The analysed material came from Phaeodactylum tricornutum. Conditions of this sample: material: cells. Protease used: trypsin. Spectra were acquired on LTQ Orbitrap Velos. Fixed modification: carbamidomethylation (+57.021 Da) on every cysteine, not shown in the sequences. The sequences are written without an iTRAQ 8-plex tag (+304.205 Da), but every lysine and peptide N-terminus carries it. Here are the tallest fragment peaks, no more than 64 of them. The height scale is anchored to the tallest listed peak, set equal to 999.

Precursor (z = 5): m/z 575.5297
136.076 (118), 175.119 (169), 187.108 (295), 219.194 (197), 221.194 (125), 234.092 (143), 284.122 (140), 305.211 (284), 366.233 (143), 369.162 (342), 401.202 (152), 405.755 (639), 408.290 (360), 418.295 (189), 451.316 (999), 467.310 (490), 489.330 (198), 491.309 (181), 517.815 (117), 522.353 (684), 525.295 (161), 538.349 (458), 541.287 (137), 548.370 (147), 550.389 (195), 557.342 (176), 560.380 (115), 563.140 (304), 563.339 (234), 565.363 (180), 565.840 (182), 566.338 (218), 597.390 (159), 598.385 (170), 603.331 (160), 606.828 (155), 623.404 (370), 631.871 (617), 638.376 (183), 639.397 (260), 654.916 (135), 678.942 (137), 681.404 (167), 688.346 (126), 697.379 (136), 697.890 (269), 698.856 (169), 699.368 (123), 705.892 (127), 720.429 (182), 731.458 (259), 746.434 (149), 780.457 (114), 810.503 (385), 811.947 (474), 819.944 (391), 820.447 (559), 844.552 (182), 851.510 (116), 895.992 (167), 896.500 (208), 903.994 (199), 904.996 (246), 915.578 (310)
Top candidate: ITGM[Dioxidation]AFRVPTIDVSVVDLTAK
How sure: very low, 35%
Peak annotations: 305.211 [whole tag], 401.202 [internal DVSV], 418.295 [b1], 451.316 [y1], 522.353 [y2], 548.370 [a3], 623.404 [y3], 697.379 [b10-NH3++], 705.892 [b10++], 819.944 [b12++], 820.447 [b12++ M+1], 851.510 [y5], 903.994 [b14-H2O++]